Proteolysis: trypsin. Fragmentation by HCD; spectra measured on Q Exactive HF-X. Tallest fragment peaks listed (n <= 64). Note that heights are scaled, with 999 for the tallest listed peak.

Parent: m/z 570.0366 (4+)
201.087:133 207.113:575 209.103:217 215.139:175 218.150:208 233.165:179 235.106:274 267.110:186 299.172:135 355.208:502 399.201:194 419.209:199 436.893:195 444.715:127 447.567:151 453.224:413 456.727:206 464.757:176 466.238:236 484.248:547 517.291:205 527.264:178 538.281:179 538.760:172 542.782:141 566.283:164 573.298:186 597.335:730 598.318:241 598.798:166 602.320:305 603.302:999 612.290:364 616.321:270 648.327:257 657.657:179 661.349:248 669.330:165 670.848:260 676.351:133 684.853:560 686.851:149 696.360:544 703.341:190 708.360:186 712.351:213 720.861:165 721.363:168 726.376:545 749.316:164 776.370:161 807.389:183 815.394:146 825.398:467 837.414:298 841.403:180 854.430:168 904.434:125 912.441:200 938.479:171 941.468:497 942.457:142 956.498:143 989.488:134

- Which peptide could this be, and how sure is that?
  YANERDKAQFLSQELEHAK
ID confidence: 99%
Alternative assignments: none close

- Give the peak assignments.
  207.11 a2 | 218.15 y2 | 235.11 b2 | 299.17 y5²⁺ | 355.21 y3 | 419.21 y7-NH3²⁺ | 466.24 y4-H2O | 484.25 y4 | 538.76 b9²⁺ | 597.34 y5 | 612.29 b10²⁺ | 703.34 b12-H2O²⁺ | 708.36 y6-H2O | 712.35 b12²⁺ | 726.38 y6 | 749.32 b6 | 776.37 b13²⁺ | 837.41 y7-NH3 | 854.43 y7 | 941.47 y8 | 956.50 y16-NH3²⁺

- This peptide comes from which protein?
  Filamin A-interacting protein 1-like (Filip1l, Q6P6L0), residues 661 to 679.

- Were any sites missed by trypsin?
  2 (after R5 and K7).

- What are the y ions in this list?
  y2, y3, y4, y5, y6, y7 and y8.